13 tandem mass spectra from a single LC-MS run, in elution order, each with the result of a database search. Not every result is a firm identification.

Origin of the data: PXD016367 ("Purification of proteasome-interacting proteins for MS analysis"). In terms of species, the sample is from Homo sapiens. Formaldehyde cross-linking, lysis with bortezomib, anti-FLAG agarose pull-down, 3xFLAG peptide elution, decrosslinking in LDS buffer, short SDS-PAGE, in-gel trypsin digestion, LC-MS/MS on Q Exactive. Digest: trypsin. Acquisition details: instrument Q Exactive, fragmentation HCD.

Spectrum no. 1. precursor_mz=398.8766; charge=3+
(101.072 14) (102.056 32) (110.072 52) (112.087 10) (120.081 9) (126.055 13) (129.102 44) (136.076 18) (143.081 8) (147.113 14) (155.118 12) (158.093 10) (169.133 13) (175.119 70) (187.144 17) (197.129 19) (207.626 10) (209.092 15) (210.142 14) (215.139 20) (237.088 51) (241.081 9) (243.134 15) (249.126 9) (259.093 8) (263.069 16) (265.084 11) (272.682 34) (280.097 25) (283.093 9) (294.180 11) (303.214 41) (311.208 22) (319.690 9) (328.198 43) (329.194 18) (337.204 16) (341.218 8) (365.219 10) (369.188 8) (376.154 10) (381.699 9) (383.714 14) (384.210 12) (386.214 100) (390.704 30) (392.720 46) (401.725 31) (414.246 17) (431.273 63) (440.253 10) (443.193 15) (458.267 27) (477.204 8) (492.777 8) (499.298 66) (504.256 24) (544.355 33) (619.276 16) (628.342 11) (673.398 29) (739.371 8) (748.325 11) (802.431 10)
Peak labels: immonium Q = 101.072, immonium E = 102.056, immonium R-NH3 = 112.087, y1-NH3 = 158.093, y1 = 175.119, y3-NH3^2 = 207.626, b2-NH3 = 263.069, y4^2 = 272.682, b2 = 280.097, y2 = 303.214, y5-H2O^2 = 328.198, y5^2 = 337.204, b3-NH3 = 376.154, y6-H2O^2 = 392.720, y6^2 = 401.725, y3-NH3 = 414.246, y3 = 431.273, y7^2 = 458.267, y4 = 544.355, y5 = 673.398
Candidate: KC(triox)LEELQKR [90%]
PTMs: trioxidation on C2; Precursor error: +0.5 ppm

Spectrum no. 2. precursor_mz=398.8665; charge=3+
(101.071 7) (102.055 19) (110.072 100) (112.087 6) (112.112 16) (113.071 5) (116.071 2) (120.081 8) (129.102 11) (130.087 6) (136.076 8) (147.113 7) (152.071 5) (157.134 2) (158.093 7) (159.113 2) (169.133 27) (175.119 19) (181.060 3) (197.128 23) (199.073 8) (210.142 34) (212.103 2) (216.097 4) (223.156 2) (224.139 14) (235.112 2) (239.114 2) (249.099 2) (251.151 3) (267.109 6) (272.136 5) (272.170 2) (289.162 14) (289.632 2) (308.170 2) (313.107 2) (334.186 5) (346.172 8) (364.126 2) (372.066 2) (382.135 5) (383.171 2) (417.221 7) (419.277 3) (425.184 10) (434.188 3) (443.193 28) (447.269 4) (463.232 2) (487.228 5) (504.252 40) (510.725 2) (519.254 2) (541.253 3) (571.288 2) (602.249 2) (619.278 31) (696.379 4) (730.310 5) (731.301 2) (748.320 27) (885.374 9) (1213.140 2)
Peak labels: immonium Q = 101.071, immonium E = 102.055, immonium H = 110.072, immonium R-NH3 = 112.087, a1 = 112.112, y1-NH3 = 158.093, a2 = 169.133, y1 = 175.119, b2 = 197.128, int SQ = 216.097, int IH-CO = 223.156, b4^2 = 224.139, int HE-CO = 239.114, int HE-H2O = 249.099, int IH = 251.151, int HE = 267.109, y2-NH3 = 272.136, y2 = 289.162, int GIH = 308.170, b6^2 = 346.172, int HED-H2O = 364.126, int HED = 382.135, y3 = 417.221, a4 = 419.277, y7-H2O^2 = 434.188, y7^2 = 443.193, b4 = 447.269, y4-NH3 = 487.228, y4 = 504.252, y5-NH3 = 602.249, y5 = 619.278, y6-H2O = 730.310, y6-NH3 = 731.301, y6 = 748.320, y7 = 885.374
Candidate: (+26)-LGIHEDSQNR [85%]; alternatively something else [15%]
PTMs: an acetaldehyde adduct on the N-terminus; Precursor error: -1.0 ppm

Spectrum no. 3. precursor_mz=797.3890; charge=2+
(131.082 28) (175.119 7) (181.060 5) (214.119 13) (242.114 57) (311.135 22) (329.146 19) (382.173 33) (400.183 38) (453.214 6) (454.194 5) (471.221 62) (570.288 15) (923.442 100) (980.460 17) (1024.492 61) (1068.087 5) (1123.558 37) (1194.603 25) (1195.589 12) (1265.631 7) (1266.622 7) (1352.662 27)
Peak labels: y1 = 175.119, a2 = 214.119, b2 = 242.114, b3-H2O = 311.135, b3 = 329.146, b4-H2O = 382.173, b4 = 400.183, b5-H2O = 453.214, b5-NH3 = 454.194, b5 = 471.221, b6 = 570.288, y9 = 923.442, y10 = 1024.492, y11 = 1123.558, y12 = 1194.603, y13 = 1265.631, y14 = 1352.662
Candidate: (+26)-SQSAAVTPSSTTSSTR [35%]; alternatively something else [65%]

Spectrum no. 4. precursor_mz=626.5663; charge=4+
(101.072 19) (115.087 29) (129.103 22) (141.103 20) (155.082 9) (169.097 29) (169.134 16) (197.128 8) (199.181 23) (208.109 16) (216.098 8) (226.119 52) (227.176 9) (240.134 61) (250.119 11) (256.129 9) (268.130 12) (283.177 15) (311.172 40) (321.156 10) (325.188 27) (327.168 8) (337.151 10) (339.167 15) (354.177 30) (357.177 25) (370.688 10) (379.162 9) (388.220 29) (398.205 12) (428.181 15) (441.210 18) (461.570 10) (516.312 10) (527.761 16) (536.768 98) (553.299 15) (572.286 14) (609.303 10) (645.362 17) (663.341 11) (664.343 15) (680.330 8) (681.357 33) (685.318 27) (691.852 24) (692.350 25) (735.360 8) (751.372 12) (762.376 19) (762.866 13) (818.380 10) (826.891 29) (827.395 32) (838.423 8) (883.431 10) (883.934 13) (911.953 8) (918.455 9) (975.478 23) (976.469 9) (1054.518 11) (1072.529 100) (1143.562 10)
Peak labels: immonium Q = 101.072, y1-H2O = 129.103, int GGT = 216.098, int APG = 226.119, int PAA = 240.134, int SPA = 256.129, b2-H2O = 268.130, int PAAA = 311.172, int PVQ = 325.188, int SPAA = 327.168, b3-H2O = 339.167, int QPQ = 354.177, b3 = 357.177, y4 = 388.220, int PGGTD = 428.181, int PQQS = 441.210, y15^3 = 461.570, y5 = 516.312, y11-H2O^2 = 527.761, y11^2 = 536.768, b5 = 553.299, y12^2 = 572.286, int PQQSPA = 609.303, y6 = 645.362, b6-H2O = 663.341, b6 = 681.357, y15^2 = 691.852, y15^2 13C = 692.350, y16^2 = 735.360, y19^2 = 911.953, y9 = 918.455, y10 = 975.478, y11-H2O = 1054.518, y11 = 1072.529, y12 = 1143.562
Candidate: (ac)-DKAPVQPQQSPAAAPGGTDEKPSGK [75%]; alternatively something else [25%]

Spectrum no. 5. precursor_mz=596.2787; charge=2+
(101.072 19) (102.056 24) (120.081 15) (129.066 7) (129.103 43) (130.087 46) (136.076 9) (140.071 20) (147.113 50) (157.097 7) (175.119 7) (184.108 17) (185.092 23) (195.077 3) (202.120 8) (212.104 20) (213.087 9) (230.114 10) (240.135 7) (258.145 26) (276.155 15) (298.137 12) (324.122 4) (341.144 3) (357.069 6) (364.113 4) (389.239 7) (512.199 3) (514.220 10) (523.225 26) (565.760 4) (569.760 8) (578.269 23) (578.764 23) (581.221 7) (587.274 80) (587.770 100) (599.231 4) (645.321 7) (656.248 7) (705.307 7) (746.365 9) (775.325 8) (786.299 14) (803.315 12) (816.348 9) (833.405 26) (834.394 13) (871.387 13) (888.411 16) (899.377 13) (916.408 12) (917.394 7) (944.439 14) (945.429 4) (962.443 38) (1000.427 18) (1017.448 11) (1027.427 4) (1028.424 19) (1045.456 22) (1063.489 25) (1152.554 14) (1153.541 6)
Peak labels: none
Candidate: unassigned

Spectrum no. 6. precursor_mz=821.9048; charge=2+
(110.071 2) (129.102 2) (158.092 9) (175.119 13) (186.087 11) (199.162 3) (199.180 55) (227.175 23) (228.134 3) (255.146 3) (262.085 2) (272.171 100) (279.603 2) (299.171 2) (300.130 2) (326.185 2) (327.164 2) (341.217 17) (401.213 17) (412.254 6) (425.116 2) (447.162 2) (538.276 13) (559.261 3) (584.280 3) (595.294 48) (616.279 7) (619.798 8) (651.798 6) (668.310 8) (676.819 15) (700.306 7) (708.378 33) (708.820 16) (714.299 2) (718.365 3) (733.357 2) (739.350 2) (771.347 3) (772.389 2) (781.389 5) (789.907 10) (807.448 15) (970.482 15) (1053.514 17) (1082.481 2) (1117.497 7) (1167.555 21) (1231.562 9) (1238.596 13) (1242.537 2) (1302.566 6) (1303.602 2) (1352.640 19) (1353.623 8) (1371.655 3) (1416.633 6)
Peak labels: immonium H = 110.071, y1-NH3 = 158.092, y1 = 175.119, int NA = 186.087, a2 = 199.180, b2 = 227.175, int IN = 228.134, y2-NH3 = 255.146, int NM(ox) = 262.085, y2 = 272.171, int INA = 299.171, int NAN = 300.130, b3 = 341.217, y3 = 401.213, b4 = 412.254, int NM(ox)M(diox) = 425.116, int NANM(ox) = 447.162, y4 = 538.276, y9^2 = 559.261, y10-CH4SO^2 = 584.280, y5 = 595.294, y10^2 = 616.279, y11-CH4SO^2 = 619.798, y11^2 = 651.798, y12-CH4SO^2 = 676.819, y12-NH3^2 = 700.306, y6 = 708.378, y12^2 = 708.820, prec-CH4SO^2 = 789.907, y7 = 807.448, y8 = 970.482, y9-CH4SO = 1053.514, y9 = 1117.497, y10-CH4SO = 1167.555, y10 = 1231.562, y11-CH4SO = 1238.596, y12-CH4SO = 1352.640, b12-H2O = 1353.623, b12 = 1371.655, y12 = 1416.633
Candidate: LINANM(ox)M(diox)VLGHEPR [90%]
PTMs: oxidation on M6 and dioxidation on M7; Precursor error: -1.0 ppm

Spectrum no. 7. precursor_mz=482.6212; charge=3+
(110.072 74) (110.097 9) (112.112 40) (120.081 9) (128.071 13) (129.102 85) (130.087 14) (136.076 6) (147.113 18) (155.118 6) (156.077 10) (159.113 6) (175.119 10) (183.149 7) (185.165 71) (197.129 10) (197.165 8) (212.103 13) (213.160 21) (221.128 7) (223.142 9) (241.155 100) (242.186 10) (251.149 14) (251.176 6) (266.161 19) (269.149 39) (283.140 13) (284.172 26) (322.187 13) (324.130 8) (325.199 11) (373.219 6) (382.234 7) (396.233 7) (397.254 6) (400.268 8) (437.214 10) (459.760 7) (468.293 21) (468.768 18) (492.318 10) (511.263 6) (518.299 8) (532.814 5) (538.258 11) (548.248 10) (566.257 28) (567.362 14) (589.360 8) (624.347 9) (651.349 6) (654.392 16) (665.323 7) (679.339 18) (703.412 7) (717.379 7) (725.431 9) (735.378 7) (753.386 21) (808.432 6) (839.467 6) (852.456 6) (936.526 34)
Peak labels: immonium H = 110.072, a1 = 128.071, y1-H2O = 129.102, y1-NH3 = 130.087, y1 = 147.113, int PN = 212.103, a2 = 241.155, int LK = 242.186, int LH = 251.149, y2-H2O = 266.161, b2 = 269.149, int PNA = 283.140, y2 = 284.172, int ALH = 322.187, b3 = 382.234, y3 = 397.254, y9-H2O^2 = 459.760, y4 = 468.293, y9^2 = 468.768, b4-H2O = 492.318, y10^2 = 532.814, y5 = 567.362, y11^2 = 589.360, y6 = 654.392, b6-H2O = 703.412, y7 = 725.431, y8 = 839.467, y9 = 936.526
Candidate: (+26)-ELLKPNASVALHK [85%]; alternatively something else [15%]
PTMs: an acetaldehyde adduct on the N-terminus; Precursor error: +1.1 ppm

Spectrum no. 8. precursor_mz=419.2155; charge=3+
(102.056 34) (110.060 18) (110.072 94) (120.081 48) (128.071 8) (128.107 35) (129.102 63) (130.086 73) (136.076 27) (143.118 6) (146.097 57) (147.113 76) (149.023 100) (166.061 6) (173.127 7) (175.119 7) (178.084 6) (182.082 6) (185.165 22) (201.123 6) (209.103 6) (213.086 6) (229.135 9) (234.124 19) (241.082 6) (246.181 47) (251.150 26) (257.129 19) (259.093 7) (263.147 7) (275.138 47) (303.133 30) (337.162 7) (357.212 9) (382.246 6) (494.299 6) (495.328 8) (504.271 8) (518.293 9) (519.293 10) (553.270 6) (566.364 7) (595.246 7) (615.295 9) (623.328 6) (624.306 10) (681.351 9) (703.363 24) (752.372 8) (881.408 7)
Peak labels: immonium E = 102.056, immonium H = 110.072, immonium F = 120.081, a1 = 128.071, y1-H2O = 129.102, y1-NH3 = 130.086, y1 = 147.113, int HA = 209.103, int EE-H2O = 241.082, y2 = 246.181, int LH = 251.150, int EE = 259.093, a2 = 275.138, b2 = 303.133, int HAQ = 337.162, y3-H2O = 357.212, y4 = 504.271, b4 = 553.270, y5-NH3 = 615.295, b5 = 624.306, y6 = 703.363, b6 = 752.372, b7 = 881.408
Candidate: (+26)-EFLHAQEEVK [85%]; alternatively something else [15%]
PTMs: an acetaldehyde adduct on the N-terminus; Precursor error: +0.2 ppm

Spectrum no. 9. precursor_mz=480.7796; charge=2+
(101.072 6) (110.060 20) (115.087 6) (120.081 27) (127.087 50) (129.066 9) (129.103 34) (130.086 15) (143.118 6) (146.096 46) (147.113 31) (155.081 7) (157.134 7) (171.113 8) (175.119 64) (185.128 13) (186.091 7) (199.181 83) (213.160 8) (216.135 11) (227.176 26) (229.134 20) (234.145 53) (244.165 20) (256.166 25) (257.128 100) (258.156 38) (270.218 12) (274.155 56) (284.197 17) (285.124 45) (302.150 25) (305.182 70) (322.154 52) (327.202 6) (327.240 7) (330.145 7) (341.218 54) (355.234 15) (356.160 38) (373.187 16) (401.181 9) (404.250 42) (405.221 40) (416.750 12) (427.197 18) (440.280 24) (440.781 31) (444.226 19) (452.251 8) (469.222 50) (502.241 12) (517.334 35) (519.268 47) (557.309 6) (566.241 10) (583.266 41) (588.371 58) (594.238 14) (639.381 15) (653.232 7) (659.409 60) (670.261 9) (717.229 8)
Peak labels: immonium Q = 101.072, immonium F = 120.081, a1 = 127.087, y1-H2O = 129.103, y1-NH3 = 130.086, y1 = 147.113, b1 = 155.081, y2-H2O = 216.135, y2 = 234.145, int AAL = 256.166, a2 = 274.155, int ALV = 284.197, b2-NH3 = 285.124, b2 = 302.150, y3 = 305.182, int AALV = 355.234, b3-NH3 = 356.160, b3 = 373.187, y4 = 404.250, b4-NH3 = 427.197, b4 = 444.226, y5 = 517.334, b5 = 557.309, y6 = 588.371, y7 = 659.409
Candidate: (+26)-QFAALVASK [80%]; alternatively something else [20%]

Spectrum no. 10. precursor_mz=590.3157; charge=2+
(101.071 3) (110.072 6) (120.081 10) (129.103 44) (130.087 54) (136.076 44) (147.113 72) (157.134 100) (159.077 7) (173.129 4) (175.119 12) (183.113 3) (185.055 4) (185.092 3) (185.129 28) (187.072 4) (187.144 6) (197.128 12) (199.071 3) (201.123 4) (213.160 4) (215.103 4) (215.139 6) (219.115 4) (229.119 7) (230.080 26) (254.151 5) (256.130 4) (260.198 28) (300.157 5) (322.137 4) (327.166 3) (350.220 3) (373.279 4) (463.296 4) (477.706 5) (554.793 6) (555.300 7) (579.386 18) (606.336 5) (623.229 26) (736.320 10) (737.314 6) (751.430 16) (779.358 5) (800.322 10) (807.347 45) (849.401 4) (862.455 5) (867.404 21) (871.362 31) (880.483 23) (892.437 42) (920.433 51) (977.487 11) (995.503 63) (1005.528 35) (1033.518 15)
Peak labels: y1-H2O = 129.103, y1-NH3 = 130.087, y1 = 147.113, a2 = 157.134, int EG-CO = 159.077, b2 = 185.129, int EG = 187.072, int LD-CO = 201.123, int LD = 229.119, y2 = 260.198, b3 = 300.157, int D(na)IA = 322.137, y3 = 373.279, y10^2 = 554.793, y10^2 13C = 555.300, b6 = 623.229, b7 = 736.320, y7 = 751.430, a8 = 779.358, b8 = 807.347, y8-H2O = 862.455, y8 = 880.483, a9 = 892.437, b9 = 920.433, y9-H2O = 977.487, y9 = 995.503, a10 = 1005.528, b10 = 1033.518
Candidate: ALDEGDIALLK plus a sodium ion in place of a proton (+21.982 Da), site not determined [90%]

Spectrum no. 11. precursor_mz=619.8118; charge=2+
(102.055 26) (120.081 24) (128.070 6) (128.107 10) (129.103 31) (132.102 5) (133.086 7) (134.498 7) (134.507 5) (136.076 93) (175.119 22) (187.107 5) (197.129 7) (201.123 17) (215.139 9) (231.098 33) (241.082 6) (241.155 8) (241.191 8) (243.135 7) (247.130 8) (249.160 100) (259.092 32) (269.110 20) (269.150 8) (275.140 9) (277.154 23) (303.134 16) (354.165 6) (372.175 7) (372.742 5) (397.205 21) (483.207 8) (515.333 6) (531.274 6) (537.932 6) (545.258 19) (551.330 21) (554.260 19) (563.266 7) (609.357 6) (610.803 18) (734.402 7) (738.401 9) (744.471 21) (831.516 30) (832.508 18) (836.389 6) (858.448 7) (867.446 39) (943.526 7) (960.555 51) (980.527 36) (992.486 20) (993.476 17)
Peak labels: a1 = 102.055, y1 = 132.102, a2 = 231.098, b2-H2O = 241.082, b2 = 259.092, y2 = 269.110, b3-H2O = 354.165, b3 = 372.175, y3 = 397.205, b4-H2O = 483.207, b9-H2O^2 = 545.258, b9^2 = 554.260, y5 = 609.357, prec-H2O^2 = 610.803, y6 = 738.401, y7 = 867.446, y8 = 980.527
Candidate: EELEEVIKDI plus a sodium ion in place of a proton (+21.982 Da), site not determined [90%]

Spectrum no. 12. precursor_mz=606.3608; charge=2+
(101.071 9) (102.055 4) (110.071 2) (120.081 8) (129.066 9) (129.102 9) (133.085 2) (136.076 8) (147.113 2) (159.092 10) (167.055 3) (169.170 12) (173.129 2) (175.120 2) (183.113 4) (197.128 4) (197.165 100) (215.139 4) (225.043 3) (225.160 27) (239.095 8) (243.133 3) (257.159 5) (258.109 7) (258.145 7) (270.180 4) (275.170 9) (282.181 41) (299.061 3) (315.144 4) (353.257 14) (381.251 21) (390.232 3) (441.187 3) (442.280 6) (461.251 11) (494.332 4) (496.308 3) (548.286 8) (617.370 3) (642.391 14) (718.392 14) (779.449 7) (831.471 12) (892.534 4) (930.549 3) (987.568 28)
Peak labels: immonium Q = 101.071, y1-H2O = 129.102, y1 = 147.113, immonium W = 159.092, a2 = 197.165, b2 = 225.160, y2-H2O = 257.159, y2-NH3 = 258.145, int GVL = 270.180, y2 = 275.170, b3 = 282.181, int WQ = 315.144, a4 = 353.257, b4 = 381.251, y3 = 461.251, b5 = 494.332, y4 = 548.286, y6 = 718.392, y7 = 831.471, y8 = 930.549, y9 = 987.568
Candidate: (+26)-VVGVLLGSWQK [90%]
PTMs: an acetaldehyde adduct on the N-terminus; Precursor error: -0.3 ppm

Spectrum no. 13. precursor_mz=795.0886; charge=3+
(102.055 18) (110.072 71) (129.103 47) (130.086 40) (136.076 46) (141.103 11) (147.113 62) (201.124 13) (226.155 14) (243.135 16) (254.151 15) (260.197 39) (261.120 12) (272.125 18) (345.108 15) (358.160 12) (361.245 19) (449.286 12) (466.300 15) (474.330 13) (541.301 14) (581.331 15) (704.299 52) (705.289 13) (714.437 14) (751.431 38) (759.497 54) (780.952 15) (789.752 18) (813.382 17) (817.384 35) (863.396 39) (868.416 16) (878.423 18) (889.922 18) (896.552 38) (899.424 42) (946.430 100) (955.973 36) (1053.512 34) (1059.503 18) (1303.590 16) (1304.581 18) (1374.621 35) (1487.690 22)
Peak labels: immonium E = 102.055, immonium H = 110.072, y1-H2O = 129.103, y1-NH3 = 130.086, immonium Y = 136.076, y1 = 147.113, int LE = 243.135, y2 = 260.197, int EDL = 358.160, y3 = 361.245, y4 = 474.330, b5 = 704.299, y7 = 759.497, b6 = 817.384, b14^2 = 863.396, b15-H2O^2 = 889.922, y8 = 896.552, b7 = 946.430, b18-H2O^2 = 1053.512, b8 = 1059.503, b10 = 1303.590, b11 = 1374.621, b12 = 1487.690
Candidate: (+26)-RYNEDLELEDAIHTAILTLK [65%]; alternatively something else [35%]